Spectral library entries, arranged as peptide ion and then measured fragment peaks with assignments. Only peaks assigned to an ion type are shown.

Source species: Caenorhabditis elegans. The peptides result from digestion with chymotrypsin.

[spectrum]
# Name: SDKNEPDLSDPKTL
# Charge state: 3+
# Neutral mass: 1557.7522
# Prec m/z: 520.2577
(132.1021 519) "y1"
(175.0716 904) "a2"
(203.0665 1248) "b2"
(233.1499 988) "y2"
(309.1928 365) "int(PKT-H2O)"
(313.1512 1064) "b3-H2O"
(326.1716 528) "int(PDL)"
(327.2033 1942) "int(PKT)"
(331.1620 586) "b3"
(336.1548 362) "b6^2"
(341.1829 722) "int(DPK)"
(354.1775 357) "int(KNE-H2O)"
(361.2452 1094) "y3"
(372.1890 740) "int(KNE)"
(427.1958 697) "b4-H2O"
(428.1783 622) "b4-NH3"
(440.2877 2129) "y4-H2O"
(445.2054 1711) "b4"
(458.2983 10000) "y4"
(487.2149 283) "int(DKNE)"
(528.2319 775) "int(PDLSD)"
(546.2526 394) "a5"
(556.2373 797) "b5-H2O"
(573.3248 740) "y5"
(574.2475 4855) "b5"
(642.3470 430) "y6-H2O"
(660.3579 1886) "y6"
(768.3175 901) "b7-H2O"
(773.4424 723) "y7"
(786.3272 6529) "b7"
(871.4165 537) "a8"
(881.4017 278) "b8-H2O"
(888.4688 306) "y8"
(899.4108 634) "b8"
Estimated confidence: confident

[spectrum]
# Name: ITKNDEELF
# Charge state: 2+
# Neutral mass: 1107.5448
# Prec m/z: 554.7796
(120.0811 8872) "immonium F"
(166.0866 10000) "y1"
(187.1445 1954) "a2"
(197.1290 785) "b2-H2O"
(215.1395 1766) "b2"
(279.1708 2036) "y2"
(344.1933 380) "int(TKN)"
(351.1774 408) "b6^2"
(358.1723 660) "int(KND)"
(359.1204 1158) "int(NDE)"
(374.1203 875) "int(DEE)"
(457.2792 814) "b4"
(459.2209 1072) "int(TKND)"
(487.2133 911) "int(KNDE)"
(488.1636 2598) "int(NDEE)"
(572.3060 1228) "b5"
(683.3378 817) "b6-H2O"
(701.3492 1951) "b6"
(802.3954 818) "a7"
(812.3793 1589) "b7-H2O"
(830.3909 4561) "b7"
(894.4231 838) "y7"
(925.4625 337) "b8-H2O"
(943.4707 424) "b8"
(995.4716 684) "y8"
Estimated confidence: confident

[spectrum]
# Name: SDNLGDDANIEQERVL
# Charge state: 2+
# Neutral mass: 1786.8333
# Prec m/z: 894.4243
(203.0665 1947) "b2"
(317.1090 4126) "b3"
(387.2718 2144) "y3"
(644.3760 2426) "y5"
(755.4078 881) "y6-H2O"
(773.4167 3616) "y6"
(886.5010 2644) "y7"
(1000.5458 3269) "y8"
(1071.5815 4187) "y9"
(1186.6058 4180) "y10"
(1301.6356 3032) "y11"
(1358.6556 10000) "y12"
Estimated confidence: confident

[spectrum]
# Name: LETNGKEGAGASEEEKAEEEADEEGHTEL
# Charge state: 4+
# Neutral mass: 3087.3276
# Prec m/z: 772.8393
(167.0930 483) "int(GH-CO)"
(186.1239 1158) "int(GK)"
(195.0878 992) "int(GH)"
(203.1028 469) "int(ET-CO)"
(213.0874 646) "int(ET-H2O)"
(215.1394 10000) "a2"
(216.0982 1122) "int(TN)"
(231.0978 1627) "int(ET)"
(239.1144 675) "int(HT)"
(241.0823 960) "int(EE-H2O)"
(243.1343 6987) "b2"
(245.0771 576) "int(DE)"
(259.0929 1148) "int(EE)"
(278.1254 558) "int(GHT-H2O)"
(296.1357 891) "int(GHT)"
(324.1308 500) "int(EGH)"
(344.1822 693) "b3"
(346.1250 498) "int(SEE)"
(362.1932 646) "y3"
(368.1577 566) "int(HTE)"
(425.1790 1084) "int(EGHT)"
(440.2151 745) "b4-H2O"
(458.2258 749) "b4"
(475.1681 498) "int(SEEE)"
(481.2419 843) "y4-H2O"
(499.2530 1587) "y4"
(538.2640 1108) "y5-H2O"
(556.2741 1783) "y5"
(667.3081 1462) "y6-H2O"
(685.3183 2087) "y6"
(796.3492 1552) "y7-H2O"
(814.3593 1903) "y7"
(911.3774 1208) "y8-H2O"
(929.3876 2983) "y8"
(957.4633 503) "b10"
(982.4137 1063) "y9-H2O"
(1111.4547 898) "y10-H2O"
(1129.4673 1316) "y10"
(1240.5012 953) "y11-H2O"
(1258.5096 1152) "y11"
(1369.5435 792) "y12-H2O"
(1387.5522 1122) "y12"
(1440.5808 1075) "y13-H2O"
(1458.5909 2092) "y13"
(1586.6865 978) "y14"
(2042.8419 593) "y18-H2O"
(2060.8528 743) "y18"
(2298.9431 603) "y22-H2O"
(2316.9658 792) "y22"
(2427.9966 767) "y23-H2O"
(2445.9990 705) "y23"
(2811.1907 536) "b27-NH3"
(2828.1982 546) "b27"
(2846.2166 623) "y27"
Estimated confidence: confident

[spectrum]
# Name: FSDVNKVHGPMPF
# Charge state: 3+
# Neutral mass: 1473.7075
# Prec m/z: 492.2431
(166.0865 1476) "y1"
(207.1130 3115) "a2"
(217.0975 525) "b2-H2O"
(235.1080 1370) "b2"
(263.1395 10000) "y2"
(286.1219 188) "int(GPM)"
(302.1345 291) "int(SDV)"
(329.1461 197) "int(DVN)"
(332.1248 1310) "b3-H2O"
(350.1353 2070) "b3"
(421.2095 797) "a4"
(422.2522 177) "int(KVHG)"
(423.1820 582) "int(HGPM)"
(449.2044 412) "b4"
(479.2736 189) "int(NKVH)"
(532.2703 241) "b10-H2O^2"
(563.2466 248) "b5"
(606.7969 336) "b11^2"
(685.3124 331) "y6"
(772.4008 665) "b7-H2O"
(790.4105 361) "b7"
(912.4756 189) "y8"
(984.4916 1517) "b9"
(1026.5226 320) "y9"
(1081.5457 836) "b10"
Estimated confidence: confident